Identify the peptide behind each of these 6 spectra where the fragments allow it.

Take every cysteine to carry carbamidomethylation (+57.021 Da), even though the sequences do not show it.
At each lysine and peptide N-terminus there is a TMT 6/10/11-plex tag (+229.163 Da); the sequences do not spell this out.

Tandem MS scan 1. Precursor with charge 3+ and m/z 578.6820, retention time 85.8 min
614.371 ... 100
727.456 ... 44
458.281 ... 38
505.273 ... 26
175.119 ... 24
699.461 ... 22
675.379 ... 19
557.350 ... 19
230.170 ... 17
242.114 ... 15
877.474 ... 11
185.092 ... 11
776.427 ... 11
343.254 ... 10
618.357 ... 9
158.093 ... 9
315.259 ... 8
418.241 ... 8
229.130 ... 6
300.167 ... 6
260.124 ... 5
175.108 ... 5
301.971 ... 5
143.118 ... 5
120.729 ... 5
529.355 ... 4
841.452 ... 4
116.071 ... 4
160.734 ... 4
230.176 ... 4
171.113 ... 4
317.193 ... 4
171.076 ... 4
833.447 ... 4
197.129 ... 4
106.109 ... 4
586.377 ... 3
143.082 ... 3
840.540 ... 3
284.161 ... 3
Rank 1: unidentified

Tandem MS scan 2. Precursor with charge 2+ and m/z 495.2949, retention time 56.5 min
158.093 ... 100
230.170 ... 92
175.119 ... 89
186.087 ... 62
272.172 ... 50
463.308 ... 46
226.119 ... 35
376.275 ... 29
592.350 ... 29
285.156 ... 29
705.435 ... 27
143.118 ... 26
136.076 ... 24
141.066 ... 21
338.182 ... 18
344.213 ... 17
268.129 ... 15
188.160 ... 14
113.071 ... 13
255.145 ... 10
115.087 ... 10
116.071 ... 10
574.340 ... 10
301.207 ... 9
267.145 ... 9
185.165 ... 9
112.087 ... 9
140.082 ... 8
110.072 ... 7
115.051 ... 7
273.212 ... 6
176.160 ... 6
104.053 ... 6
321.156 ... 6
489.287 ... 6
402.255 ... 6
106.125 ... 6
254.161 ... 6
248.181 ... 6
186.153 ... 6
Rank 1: no reliable match

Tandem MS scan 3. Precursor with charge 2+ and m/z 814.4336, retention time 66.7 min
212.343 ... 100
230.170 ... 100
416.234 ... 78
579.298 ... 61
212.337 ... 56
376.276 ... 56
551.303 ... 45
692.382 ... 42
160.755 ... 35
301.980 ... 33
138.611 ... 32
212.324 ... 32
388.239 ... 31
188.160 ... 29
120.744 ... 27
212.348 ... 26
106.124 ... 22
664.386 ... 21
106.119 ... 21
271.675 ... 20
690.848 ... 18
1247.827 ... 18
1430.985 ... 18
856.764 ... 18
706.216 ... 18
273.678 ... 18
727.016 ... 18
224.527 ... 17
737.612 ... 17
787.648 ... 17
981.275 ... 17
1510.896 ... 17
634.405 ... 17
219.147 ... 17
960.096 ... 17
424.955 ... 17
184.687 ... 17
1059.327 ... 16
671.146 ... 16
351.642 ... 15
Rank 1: GEYLVSGSDDK [possible]
Annotation: 230.17 cleaved tag, 376.28 y(1), 388.24 a(2), 416.23 b(2), 551.30 a(3), 579.30 b(3), 664.39 a(4), 692.38 b(4)

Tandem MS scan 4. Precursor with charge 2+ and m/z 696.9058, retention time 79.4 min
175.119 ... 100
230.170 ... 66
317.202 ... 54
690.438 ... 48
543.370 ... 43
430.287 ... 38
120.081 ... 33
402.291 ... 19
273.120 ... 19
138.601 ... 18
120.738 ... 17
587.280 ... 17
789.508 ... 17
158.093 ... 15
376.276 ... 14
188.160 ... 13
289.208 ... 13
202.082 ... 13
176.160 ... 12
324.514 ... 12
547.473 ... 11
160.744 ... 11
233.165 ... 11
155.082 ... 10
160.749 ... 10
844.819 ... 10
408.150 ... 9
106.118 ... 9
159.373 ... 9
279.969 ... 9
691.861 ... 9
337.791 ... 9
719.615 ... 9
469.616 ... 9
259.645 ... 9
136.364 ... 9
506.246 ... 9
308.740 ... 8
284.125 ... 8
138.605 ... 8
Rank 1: SIIFVNSIDR [probable]
Intensity explained: 65%
Organism: Drosophila melanogaster
Annotation: 120.08 immonium F, 158.09 y(1)-NH3, 175.12 y(1), 202.08 int NS, 230.17 cleaved tag, 273.12 y(2)-NH3, 289.21 a(1), 317.20 b(1), 402.29 a(2), 430.29 b(2), 543.37 b(3), 587.28 y(5)-NH3, 690.44 b(4), 789.51 b(5)

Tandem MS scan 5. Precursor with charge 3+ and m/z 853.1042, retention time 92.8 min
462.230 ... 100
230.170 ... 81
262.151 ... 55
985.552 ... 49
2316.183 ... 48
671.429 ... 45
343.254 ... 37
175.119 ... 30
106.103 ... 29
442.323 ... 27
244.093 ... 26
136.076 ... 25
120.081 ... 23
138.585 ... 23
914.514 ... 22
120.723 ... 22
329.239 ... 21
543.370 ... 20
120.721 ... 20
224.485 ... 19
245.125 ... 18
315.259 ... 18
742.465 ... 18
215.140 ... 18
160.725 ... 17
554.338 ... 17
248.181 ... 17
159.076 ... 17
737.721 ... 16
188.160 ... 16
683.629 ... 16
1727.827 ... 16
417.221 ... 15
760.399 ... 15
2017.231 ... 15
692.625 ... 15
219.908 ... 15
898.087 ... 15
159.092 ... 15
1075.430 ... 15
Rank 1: not identified

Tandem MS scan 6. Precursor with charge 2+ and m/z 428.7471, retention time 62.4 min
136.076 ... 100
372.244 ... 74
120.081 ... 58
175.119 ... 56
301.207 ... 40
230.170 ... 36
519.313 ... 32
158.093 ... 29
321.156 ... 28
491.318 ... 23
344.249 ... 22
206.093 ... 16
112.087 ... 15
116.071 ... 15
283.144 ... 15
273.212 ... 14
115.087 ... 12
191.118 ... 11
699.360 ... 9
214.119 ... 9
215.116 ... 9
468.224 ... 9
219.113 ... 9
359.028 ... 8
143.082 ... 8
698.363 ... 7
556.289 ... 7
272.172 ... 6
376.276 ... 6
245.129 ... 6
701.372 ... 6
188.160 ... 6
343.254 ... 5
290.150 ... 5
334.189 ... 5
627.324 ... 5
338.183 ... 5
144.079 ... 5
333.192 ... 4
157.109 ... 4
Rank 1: no peptide assigned

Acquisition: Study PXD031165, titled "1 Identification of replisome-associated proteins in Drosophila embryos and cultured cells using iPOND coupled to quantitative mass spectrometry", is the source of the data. The sample under study is from Drosophila melanogaster. Conditions of this sample: material: whole embryos; time: 3-5 h after egg laying (post-MZT); extract: iPOND streptavidin pull-down of EdU-labelled nascent chromatin; multiplexed conditions: EdU pulse and thymidine chase replicates. Protease used: trypsin. How were the ions fragmented? By HCD.